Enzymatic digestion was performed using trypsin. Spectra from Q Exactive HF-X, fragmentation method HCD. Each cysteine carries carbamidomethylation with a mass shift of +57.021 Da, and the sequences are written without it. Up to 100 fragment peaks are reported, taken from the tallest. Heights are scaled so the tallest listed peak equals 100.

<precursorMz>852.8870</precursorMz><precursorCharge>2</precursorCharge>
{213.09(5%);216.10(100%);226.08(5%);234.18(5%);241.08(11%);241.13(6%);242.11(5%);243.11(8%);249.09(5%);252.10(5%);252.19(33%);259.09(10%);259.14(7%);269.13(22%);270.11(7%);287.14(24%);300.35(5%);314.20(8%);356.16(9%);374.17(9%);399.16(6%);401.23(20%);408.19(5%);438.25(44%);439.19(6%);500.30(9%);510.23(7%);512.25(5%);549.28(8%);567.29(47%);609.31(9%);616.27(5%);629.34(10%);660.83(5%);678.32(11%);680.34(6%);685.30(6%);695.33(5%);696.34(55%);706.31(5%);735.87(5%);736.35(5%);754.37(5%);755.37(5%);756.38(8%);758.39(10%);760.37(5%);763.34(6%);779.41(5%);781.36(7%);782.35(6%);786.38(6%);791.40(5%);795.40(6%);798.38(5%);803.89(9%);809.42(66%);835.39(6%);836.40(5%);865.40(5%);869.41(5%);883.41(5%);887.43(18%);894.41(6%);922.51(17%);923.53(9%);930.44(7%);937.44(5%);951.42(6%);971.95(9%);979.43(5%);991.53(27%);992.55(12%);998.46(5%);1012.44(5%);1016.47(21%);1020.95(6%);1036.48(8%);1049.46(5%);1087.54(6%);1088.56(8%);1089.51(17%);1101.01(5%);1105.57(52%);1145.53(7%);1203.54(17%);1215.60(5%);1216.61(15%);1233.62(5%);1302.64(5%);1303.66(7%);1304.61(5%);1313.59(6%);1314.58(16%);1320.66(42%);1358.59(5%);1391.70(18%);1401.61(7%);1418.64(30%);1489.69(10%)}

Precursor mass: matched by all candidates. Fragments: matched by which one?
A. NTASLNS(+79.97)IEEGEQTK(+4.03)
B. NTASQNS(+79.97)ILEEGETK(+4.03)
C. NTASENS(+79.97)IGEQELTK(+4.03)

Candidate B. Looking at matched b and y ions, we get 6 for A, 14 for B and 6 for C.

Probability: 0.99
Peak annotations: 216.10 b2 | 234.18 y2-H2O | 241.08 internal-EE-H2O | 243.11 internal-QN | 252.19 y2 | 259.09 internal-EE | 259.14 a3 | 269.13 b3-H2O | 270.11 b3-NH3 | 287.14 b3 | 356.16 b4-H2O | 374.17 b4 | 438.25 y4 | 549.28 y5-H2O | 567.29 y5 | 616.27 b6 | 660.83 y12-H3PO4++ | 678.32 y6-H2O | 685.30 b7-H3PO4 | 696.34 y6 | 791.40 y7-H2O | 798.38 b8-H3PO4 | 803.89 prec-H3PO4++ | 809.42 y7 | 922.51 y8 | 991.53 y9-H3PO4 | 1089.51 y9 | 1105.57 y10-H3PO4 | 1203.54 y10 | 1233.62 y11-H3PO4 | 1313.59 y11-H2O | 1314.58 y11-NH3 | 1320.66 y12-H3PO4 | 1391.70 y13-H3PO4 | 1401.61 y12-NH3 | 1418.64 y12 | 1489.69 y13